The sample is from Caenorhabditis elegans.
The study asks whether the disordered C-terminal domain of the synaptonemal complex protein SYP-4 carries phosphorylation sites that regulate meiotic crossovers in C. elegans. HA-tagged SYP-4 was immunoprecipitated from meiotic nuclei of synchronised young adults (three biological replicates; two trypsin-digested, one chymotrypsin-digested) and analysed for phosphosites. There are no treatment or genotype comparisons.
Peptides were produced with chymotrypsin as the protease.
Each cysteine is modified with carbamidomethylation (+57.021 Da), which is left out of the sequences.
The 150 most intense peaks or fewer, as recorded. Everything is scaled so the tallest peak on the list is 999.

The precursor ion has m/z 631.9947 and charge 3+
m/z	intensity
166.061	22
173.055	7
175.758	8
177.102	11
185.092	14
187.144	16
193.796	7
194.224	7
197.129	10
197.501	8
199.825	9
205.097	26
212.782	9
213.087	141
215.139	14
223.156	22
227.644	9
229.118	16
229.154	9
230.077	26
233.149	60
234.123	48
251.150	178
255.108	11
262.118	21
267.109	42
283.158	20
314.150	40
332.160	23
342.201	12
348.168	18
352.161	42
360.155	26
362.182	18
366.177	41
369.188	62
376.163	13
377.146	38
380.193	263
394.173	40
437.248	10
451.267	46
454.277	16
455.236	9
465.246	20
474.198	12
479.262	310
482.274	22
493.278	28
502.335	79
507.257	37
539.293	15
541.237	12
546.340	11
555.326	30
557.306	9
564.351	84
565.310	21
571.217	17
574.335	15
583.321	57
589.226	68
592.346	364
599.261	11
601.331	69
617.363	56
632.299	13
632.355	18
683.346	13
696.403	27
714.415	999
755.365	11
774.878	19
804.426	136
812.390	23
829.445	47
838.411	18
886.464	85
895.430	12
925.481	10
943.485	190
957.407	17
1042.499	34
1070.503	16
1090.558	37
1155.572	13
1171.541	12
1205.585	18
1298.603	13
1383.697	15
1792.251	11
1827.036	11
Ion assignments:
233.149	y2 +TL
502.335	y4 +RI
617.363	y5 +D
714.415	y6 +P
829.445	y7 +D
886.464	y8 +G
943.485	y9 +G
1090.558	y10 +F
1205.585	y11 +D
251.150	b2 +LH
380.193	b3 +E
479.262	b4 +V
592.346	b5 +L
804.426	b7 +PD
774.878	b14++
215.139	y2-H2O
696.403	y6-H2O
925.481	y9-H2O
362.182	b3-H2O
574.335	b5-H2O
223.156	a2
451.267	a4
564.351	a5
173.055	int(GD)
177.102	int(FG-CO)
185.092	int(PD-CO)
205.097	int(FG)
213.087	int(PD)
229.118	int(EV)
230.077	int(GGD)
262.118	int(FGG)
267.109	int(HE)
342.201	int(EVL)
348.168	int(HEV-H2O)
360.155	int(PDF)
366.177	int(HEV)
369.188	int(PDR)
377.146	int(DFGG)
474.198	int(PDFGG)
482.274	int(PDRI)
583.321	int(PDRIT)
589.226	int(PDFGGD)
Putative peptide: LHEVLPDFGGDPDRITL
ID confidence: 99%
Not ruled out: -
Mods: none
Intensity explained: 80%
Cleavages seen: 14 of 16
Protein: Carboxylic ester hydrolase (cest-17, Q21266)
Residues: 191-207
Organism: Caenorhabditis elegans
Residues the ladder does not order: L1-H2, T16-L17